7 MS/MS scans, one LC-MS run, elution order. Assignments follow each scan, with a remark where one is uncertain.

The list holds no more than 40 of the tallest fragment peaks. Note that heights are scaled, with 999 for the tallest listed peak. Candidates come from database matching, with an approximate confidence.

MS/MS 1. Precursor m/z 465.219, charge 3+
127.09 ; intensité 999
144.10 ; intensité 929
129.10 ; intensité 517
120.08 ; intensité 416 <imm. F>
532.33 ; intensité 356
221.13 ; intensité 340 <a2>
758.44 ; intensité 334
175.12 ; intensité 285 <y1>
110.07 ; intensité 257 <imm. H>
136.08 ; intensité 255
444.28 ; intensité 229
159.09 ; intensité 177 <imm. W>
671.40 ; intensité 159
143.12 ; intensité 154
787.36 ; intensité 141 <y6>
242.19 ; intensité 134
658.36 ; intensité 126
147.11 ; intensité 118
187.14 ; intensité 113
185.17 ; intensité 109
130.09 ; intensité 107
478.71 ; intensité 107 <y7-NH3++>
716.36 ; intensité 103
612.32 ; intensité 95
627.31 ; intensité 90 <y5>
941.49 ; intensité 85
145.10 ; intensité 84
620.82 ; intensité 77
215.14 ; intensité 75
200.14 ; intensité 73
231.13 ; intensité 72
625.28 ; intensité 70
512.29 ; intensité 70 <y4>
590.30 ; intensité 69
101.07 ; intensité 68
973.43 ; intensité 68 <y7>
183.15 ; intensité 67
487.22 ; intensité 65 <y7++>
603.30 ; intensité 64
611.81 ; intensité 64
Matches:
  TFTAWC(cam)N(deam)SHLR - more likely than not

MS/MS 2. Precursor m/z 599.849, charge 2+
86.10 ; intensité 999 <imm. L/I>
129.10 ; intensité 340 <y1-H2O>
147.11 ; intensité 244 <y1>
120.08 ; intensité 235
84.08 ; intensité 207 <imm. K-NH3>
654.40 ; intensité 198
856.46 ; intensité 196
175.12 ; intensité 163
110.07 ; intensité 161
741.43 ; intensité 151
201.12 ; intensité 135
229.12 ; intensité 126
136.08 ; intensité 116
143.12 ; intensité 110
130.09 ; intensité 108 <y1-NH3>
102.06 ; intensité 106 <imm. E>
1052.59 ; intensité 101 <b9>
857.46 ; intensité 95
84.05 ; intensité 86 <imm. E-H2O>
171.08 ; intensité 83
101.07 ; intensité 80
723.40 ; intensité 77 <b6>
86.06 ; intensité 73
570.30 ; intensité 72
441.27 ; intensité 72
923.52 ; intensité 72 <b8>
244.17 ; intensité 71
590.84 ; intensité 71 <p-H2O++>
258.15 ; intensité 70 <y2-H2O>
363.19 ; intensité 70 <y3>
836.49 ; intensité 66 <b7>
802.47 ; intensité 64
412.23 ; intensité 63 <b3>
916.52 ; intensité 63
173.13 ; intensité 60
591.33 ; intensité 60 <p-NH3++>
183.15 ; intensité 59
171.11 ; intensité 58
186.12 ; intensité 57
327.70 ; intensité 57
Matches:
  (fo)-LNRPLTLSEK - more likely than not

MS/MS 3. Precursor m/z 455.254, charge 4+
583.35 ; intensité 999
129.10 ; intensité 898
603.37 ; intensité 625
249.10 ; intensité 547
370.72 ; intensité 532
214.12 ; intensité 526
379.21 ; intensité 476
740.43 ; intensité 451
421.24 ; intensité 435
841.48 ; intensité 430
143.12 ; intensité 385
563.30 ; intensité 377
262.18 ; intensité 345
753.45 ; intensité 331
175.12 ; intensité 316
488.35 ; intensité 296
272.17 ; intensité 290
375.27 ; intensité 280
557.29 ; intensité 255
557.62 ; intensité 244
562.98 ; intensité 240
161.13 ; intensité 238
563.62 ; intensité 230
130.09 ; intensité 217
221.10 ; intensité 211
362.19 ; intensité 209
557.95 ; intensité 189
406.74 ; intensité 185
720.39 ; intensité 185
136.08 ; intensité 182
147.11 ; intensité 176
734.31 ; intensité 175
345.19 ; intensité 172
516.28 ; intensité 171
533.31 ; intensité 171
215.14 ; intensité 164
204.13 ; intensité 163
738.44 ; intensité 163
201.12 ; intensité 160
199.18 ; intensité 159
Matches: no reliable match

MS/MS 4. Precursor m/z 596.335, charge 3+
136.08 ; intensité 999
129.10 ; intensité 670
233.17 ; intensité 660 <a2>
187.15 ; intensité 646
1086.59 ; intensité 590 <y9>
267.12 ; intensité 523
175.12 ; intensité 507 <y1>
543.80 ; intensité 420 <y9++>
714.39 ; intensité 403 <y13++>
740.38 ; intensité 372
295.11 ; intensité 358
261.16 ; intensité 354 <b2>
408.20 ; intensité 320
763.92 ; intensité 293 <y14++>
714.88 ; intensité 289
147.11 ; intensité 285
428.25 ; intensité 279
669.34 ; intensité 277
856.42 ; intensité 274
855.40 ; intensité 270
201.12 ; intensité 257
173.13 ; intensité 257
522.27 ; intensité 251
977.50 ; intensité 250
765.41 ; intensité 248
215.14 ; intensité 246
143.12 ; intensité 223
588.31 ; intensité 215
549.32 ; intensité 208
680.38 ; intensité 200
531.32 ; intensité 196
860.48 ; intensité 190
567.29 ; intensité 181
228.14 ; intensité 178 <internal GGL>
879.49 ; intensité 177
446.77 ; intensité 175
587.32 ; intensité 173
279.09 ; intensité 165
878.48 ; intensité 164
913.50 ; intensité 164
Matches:
  IFVGGLNPEATEEK(me)IR - less likely
  IFVGGLNPEATE(me)EKIR - less likely
  IFVGGLNPEATEE(me)KIR - less likely

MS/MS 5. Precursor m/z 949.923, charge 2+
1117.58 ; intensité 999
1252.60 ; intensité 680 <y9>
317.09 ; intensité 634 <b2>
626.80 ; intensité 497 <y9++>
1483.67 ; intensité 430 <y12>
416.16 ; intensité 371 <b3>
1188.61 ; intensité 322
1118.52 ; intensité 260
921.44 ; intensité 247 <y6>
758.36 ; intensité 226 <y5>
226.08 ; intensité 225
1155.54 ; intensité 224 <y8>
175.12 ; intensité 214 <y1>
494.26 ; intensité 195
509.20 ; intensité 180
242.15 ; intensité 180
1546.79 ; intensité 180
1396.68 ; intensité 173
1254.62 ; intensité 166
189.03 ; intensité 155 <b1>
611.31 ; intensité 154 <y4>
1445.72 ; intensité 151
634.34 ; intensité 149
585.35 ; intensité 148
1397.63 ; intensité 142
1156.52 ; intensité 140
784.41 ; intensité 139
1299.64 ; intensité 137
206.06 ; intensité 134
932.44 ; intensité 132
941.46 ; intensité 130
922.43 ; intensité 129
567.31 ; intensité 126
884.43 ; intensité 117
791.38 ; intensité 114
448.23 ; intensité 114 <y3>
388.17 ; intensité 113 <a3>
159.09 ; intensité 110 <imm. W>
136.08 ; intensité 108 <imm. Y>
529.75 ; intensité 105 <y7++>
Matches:
  (fo)-C(cam)QVSGSPPHYFYWSR - highly likely
Mods: formylation on the N-terminus and carbamidomethylation on C1 | Chemical formula: C87H115N23O24S | Backbone bonds with an ion: 11 of 14 | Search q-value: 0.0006 | Order not shown by the fragments: S4-S6, W13-S14

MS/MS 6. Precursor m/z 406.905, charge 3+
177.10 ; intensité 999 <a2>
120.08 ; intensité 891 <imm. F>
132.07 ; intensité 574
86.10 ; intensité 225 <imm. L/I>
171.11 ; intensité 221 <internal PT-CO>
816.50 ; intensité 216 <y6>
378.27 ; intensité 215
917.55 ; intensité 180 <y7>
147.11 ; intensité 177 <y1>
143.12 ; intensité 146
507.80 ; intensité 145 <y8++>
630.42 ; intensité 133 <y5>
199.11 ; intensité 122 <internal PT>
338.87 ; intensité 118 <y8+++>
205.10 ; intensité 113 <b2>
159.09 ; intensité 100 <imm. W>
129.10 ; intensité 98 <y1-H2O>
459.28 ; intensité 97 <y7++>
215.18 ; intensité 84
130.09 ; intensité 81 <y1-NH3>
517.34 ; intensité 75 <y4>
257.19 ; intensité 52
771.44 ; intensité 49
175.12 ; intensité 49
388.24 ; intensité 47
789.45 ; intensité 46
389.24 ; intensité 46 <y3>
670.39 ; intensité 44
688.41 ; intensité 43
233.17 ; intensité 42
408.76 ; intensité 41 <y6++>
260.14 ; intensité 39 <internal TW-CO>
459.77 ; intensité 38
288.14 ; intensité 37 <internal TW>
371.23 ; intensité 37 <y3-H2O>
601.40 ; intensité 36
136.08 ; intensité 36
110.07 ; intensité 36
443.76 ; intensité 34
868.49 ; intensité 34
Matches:
  GFPTWLKLD(me)K - more likely than not

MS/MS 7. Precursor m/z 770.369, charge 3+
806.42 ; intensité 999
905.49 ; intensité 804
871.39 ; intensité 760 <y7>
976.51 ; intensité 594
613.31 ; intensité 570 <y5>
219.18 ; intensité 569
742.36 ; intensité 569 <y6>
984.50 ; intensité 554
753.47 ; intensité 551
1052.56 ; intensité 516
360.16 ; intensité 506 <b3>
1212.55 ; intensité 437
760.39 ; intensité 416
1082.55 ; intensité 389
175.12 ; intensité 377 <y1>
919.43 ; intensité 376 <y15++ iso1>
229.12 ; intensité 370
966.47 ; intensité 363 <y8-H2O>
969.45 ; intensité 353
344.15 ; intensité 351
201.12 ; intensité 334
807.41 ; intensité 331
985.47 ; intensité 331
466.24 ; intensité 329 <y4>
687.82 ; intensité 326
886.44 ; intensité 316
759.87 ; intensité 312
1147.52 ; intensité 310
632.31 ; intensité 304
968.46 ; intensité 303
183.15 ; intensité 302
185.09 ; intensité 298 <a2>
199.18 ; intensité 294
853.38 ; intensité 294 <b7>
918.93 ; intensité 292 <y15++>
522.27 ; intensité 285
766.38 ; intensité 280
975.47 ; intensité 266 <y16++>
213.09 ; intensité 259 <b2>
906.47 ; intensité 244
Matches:
  DPFIGEH(cam)TEEILEEFGFSR - about even
  DPFIGE(cam)HTEEILEEFGFSR - less likely
  DPFIGEHTE(cam)EILEEFGFSR - less likely

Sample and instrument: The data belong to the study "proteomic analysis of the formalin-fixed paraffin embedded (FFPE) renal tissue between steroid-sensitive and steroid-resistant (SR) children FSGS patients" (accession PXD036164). Source species: Homo sapiens. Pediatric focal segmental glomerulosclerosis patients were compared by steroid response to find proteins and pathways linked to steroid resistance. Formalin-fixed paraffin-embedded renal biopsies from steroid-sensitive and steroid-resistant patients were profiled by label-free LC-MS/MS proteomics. FFPE sections deparaffinized (xylene, ethanol series), lysed/reduced/alkylated at 99°C, trypsin digested, C18 desalted; EASY-nLC 1200 C18 75 min gradient on Q Exactive HF-X, DDA, HCD. Recorded for this sample: material: kidney biopsy, formalin-fixed paraffin-embedded; clinical group: focal segmental glomerulosclerosis (children). Enzyme used for proteolysis: trypsin. Fragmentation mode: HCD.